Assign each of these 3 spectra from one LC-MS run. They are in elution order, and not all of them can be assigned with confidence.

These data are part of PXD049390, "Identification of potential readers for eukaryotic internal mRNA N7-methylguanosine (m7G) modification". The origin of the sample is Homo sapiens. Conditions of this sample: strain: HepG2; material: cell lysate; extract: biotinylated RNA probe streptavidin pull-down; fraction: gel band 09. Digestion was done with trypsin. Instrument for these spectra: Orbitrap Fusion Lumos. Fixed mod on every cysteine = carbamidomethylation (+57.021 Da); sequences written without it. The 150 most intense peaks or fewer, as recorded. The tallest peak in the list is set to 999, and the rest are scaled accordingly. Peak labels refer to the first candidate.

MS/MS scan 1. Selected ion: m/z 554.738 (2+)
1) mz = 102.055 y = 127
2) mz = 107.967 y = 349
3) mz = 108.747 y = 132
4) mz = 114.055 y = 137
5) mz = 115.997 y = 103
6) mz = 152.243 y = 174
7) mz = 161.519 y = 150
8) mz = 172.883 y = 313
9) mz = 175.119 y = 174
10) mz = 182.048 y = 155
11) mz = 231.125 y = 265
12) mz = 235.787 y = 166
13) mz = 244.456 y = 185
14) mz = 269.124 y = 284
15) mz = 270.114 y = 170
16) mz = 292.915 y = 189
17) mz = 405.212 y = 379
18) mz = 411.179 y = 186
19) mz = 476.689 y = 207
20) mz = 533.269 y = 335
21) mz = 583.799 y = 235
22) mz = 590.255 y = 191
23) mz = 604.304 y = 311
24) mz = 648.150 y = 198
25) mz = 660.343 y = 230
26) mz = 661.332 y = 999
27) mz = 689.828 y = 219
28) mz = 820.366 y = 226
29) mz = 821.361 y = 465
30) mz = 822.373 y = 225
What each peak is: 175.119 y1, 405.212 y3, 533.269 y4, 604.304 y5, 661.332 y6, 821.361 y7, 411.179 y7(2+), 270.114 b3-H2O, 102.055 a1
Likeliest peptide: EGTCGAQTQ[Deamidated]R, 80%; else EGTCGAQ[Deamidated]TQR, 15%

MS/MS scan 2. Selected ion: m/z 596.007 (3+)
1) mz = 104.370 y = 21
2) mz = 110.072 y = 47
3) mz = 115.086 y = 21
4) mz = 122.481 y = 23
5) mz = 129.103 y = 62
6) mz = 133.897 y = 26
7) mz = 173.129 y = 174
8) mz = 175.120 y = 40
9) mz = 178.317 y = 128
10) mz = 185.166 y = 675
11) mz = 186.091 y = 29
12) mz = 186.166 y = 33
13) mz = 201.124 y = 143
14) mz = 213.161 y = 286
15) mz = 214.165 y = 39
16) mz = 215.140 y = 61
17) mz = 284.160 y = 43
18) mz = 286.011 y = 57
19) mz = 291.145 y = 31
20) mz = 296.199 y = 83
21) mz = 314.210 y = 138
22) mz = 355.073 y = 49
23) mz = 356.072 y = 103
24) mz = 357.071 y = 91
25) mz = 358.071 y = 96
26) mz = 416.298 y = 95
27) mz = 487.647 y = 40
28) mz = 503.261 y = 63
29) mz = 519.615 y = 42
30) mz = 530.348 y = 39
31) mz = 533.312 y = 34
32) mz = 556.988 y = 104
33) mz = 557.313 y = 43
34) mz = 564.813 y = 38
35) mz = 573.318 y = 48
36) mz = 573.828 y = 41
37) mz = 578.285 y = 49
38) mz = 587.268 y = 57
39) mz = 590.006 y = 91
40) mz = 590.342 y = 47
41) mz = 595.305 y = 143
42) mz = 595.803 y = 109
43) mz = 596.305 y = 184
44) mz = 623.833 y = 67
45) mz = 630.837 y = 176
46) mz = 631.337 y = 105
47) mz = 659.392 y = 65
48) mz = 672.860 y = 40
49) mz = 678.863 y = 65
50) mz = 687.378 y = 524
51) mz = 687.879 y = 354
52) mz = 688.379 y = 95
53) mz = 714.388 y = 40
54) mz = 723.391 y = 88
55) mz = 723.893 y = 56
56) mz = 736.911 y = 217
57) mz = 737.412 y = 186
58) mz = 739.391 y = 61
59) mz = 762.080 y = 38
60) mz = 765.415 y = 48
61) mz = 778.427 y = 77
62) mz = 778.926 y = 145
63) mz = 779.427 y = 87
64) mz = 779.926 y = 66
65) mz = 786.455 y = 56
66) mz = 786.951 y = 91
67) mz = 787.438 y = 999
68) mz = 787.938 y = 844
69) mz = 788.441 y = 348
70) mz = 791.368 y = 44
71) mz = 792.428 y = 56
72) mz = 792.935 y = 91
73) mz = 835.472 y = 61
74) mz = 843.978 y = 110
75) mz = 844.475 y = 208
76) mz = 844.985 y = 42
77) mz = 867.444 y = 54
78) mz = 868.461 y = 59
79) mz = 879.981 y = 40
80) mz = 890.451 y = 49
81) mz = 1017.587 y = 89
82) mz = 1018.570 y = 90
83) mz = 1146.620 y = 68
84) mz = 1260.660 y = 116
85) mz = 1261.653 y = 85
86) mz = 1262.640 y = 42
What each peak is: none
Likeliest peptide: no peptide assigned

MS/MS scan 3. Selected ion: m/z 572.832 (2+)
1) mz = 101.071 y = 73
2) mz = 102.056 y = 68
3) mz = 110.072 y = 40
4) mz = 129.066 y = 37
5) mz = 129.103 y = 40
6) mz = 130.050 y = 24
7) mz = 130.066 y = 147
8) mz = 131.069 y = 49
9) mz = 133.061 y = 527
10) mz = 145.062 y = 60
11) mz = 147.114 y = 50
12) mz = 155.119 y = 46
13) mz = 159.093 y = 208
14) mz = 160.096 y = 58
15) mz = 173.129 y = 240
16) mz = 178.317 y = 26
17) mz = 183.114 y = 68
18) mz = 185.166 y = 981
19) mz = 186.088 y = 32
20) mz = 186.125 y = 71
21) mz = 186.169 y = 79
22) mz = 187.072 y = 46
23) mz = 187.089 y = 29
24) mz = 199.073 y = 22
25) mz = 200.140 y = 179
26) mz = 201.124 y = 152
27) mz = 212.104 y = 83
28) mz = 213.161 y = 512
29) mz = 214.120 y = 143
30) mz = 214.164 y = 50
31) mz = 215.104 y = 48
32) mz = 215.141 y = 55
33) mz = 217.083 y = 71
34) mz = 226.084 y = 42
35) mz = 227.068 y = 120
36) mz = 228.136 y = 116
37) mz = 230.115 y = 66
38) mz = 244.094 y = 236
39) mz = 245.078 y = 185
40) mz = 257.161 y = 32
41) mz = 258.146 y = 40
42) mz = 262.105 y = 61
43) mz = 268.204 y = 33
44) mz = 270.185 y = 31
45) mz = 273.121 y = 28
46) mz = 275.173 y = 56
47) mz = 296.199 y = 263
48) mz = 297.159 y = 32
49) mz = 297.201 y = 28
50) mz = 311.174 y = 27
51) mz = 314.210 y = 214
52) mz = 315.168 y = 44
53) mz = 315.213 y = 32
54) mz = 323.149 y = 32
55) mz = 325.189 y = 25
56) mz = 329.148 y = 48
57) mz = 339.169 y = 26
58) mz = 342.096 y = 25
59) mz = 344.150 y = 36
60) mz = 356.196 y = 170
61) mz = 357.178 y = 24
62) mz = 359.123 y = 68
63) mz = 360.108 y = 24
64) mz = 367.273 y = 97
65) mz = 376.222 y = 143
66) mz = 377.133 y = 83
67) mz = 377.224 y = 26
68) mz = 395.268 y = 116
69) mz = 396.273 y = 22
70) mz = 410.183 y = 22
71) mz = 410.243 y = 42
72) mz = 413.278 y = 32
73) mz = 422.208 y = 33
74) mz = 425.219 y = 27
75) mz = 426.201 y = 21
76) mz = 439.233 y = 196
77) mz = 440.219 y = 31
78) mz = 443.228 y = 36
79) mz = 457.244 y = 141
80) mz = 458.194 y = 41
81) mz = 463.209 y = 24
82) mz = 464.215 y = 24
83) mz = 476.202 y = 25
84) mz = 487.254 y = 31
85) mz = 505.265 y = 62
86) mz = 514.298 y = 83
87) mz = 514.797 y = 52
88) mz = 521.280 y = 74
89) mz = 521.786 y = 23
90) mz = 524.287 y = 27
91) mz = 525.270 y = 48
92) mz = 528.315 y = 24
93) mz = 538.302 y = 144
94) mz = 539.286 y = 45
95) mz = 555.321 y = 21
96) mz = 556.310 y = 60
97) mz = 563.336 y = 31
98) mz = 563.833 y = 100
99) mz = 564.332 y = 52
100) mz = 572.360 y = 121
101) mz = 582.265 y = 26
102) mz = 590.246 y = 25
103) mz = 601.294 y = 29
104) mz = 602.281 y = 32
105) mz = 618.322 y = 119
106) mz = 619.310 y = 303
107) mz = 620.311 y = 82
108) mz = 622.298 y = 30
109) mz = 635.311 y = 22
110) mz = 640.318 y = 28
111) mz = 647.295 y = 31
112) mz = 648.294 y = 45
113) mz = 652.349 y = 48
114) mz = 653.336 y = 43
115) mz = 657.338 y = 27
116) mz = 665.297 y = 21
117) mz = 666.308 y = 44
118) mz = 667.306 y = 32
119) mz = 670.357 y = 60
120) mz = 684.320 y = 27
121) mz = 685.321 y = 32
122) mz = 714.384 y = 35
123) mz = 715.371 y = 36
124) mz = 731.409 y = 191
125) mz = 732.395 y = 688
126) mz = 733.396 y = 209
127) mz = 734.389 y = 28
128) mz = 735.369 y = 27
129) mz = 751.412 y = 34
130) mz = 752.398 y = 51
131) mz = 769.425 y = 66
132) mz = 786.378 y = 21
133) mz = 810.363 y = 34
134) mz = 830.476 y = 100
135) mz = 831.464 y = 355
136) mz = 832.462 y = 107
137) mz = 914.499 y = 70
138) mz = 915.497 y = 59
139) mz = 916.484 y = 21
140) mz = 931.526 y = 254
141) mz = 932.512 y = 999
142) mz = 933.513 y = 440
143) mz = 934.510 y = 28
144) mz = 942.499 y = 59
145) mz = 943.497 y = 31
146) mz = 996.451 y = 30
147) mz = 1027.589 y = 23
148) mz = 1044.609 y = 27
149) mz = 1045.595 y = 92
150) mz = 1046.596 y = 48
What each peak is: 147.114 y1, 275.173 y2, 376.222 y3, 505.265 y4, 619.310 y5, 732.395 y6, 831.464 y7, 932.512 y8, 1045.595 y9, 213.161 b2, 314.210 b3, 413.278 b4, 129.103 y1-H2O, 257.161 y2-H2O, 258.146 y2-NH3, 487.254 y4-H2O, 601.294 y5-H2O, 602.281 y5-NH3, 714.384 y6-H2O, 715.371 y6-NH3, 914.499 y8-H2O, 1027.589 y9-H2O, 514.298 y9-H2O(2+), 296.199 b3-H2O, 395.268 b4-H2O, 185.166 a2, 563.833 prec-H2O(2+), 173.129 int. TV-CO, 183.114 int. TV-H2O, 200.140 int. IN-CO, 201.124 int. TV, 212.104 int. TQ-H2O, 215.141 int. LT, 228.136 int. IN, 230.115 int. TQ, 244.094 int. NQ[Deamidated], 357.178 int. INQ[Deamidated], 101.071 imm. Q, 186.169 a2 M+1, 214.164 b2 M+1, 297.201 b3-H2O M+1, 315.213 b3 M+1, 377.224 y3 M+1, 396.273 b4-H2O M+1, 514.797 y9-H2O(2+) M+1, 564.332 prec-H2O(2+) M+1, 620.311 y5 M+1, 733.396 y6 M+1, 832.462 y7 M+1, 915.497 y8-H2O M+1, 933.513 y8 M+1, 934.510 y8 M+2, 1046.596 y9 M+1
Likeliest peptide: VLTVINQ[Deamidated]TQK, 95%